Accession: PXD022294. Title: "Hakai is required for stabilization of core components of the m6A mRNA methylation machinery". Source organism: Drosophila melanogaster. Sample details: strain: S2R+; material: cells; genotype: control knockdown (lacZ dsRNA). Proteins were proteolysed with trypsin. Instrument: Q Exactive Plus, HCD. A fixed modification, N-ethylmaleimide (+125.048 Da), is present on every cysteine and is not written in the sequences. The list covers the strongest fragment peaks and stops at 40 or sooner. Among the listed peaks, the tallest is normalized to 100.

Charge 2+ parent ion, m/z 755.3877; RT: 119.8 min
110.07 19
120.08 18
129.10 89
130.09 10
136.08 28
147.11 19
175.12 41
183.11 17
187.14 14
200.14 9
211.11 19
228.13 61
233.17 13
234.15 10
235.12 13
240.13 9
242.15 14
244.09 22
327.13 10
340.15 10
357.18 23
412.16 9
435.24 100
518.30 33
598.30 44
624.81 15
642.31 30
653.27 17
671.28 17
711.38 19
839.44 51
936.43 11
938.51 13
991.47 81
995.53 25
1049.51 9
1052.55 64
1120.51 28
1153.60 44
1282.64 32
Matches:
  LNETGGVQLYPYR | 0.99
Elemental formula: C68H104N18O21
Calculated mass: 1508.7623 Da
Precursor error: -1.0 ppm
Explained intensity: 56%
Cleavages seen: 10 of 12
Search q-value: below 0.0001
From protein: TEP1-F (Tep4, M9PDR0)
Protein positions: 360-372
Identified fragments:
110.07 19 ?
120.08 18 ?
129.10 89 ?
130.09 10 ?
136.08 28 imm Y
147.11 19 ?
175.12 41 y1
183.11 17 ?
187.14 14 ?
200.14 9 a2
211.11 19 b2-NH3
228.13 61 b2
233.17 13 ?
234.15 10 ?
235.12 13 ?
240.13 9 ?
242.15 14 int QL
244.09 22 int NE
327.13 10 ?
340.15 10 b3-NH3
357.18 23 b3
412.16 9 ?
435.24 100 y3
518.30 33 ?
598.30 44 y4
624.81 15 ?
642.31 30 ?
653.27 17 ?
671.28 17 ?
711.38 19 y5
839.44 51 y6
936.43 11 ?
938.51 13 y7
991.47 81 ?
995.53 25 y8
1049.51 9 ?
1052.55 64 y9
1120.51 28 ?
1153.60 44 y10
1282.64 32 y11